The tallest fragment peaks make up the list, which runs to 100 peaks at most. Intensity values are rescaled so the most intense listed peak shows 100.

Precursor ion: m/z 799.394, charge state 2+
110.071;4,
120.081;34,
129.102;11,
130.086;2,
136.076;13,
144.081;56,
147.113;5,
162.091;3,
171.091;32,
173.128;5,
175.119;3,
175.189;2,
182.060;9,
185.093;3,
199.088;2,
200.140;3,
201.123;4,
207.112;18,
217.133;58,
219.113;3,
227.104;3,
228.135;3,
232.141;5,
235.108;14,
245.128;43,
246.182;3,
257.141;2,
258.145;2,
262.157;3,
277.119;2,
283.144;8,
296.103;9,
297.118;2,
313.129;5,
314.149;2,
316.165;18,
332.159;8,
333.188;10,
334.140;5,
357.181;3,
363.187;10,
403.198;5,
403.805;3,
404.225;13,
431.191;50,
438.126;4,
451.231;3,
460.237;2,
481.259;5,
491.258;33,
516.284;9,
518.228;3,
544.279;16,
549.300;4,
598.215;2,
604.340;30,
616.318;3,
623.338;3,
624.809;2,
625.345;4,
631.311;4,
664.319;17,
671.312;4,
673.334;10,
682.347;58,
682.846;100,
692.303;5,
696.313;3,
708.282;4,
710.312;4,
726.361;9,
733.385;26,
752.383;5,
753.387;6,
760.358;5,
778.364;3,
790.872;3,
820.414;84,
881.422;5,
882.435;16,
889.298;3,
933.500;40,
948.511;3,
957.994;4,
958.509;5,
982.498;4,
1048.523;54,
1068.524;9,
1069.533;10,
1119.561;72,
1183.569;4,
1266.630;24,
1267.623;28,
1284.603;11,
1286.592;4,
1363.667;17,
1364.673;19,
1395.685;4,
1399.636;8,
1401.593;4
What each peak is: 175.119 (y_1 +R); 232.141 (y_2 +G); 333.188 (y_3 +T); 404.225 (y_4 +A); 491.258 (y_5 +S); 604.340 (y_6 +L); 733.385 (y_7 +E); 820.414 (y_8 +S); 933.500 (y_9 +L); 1048.523 (y_10 +D); 1119.561 (y_11 +A); 1266.630 (y_12 +F); 1363.667 (y_13 +P); 682.347 (y_13++); 235.108 (b_2 +FS); 332.159 (b_3 +P); 316.165 (y_3-NH3); 624.809 (y_12-H2O++); 673.334 (y_13-H2O++); 314.149 (b_3-H2O); 760.358 (b_7-H2O); 207.112 (a_2); 790.872 (parent-NH3++); 173.128 (int(LS-CO)); 185.093 (int(SP)); 201.123 (int(LS)); 217.133 (int(PF-CO)); 219.113 (int(FA)); 245.128 (int(PF)); 334.140 (int(FAD)); 403.198 (int(SPFA)); 431.191 (int(PFAD)); 544.279 (int(PFADL)); 631.311 (int(PFADLS)); 120.081 (Imm-F); 1267.623 (y_12 isotope); 1364.673 (y_13 isotope)
Best match: FSPFADLSELSATGR
Confidence: 0.99
Molecular formula: C71H108N18O24
Calculated monoisotopic mass: 1596.7784 Da
Cleavages seen: 13 of 14
Organism: Homo sapiens
Order not fixed by the main ion series: F1-S2

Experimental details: Material from Homo sapiens was analysed. The method of fragmentation was HCD.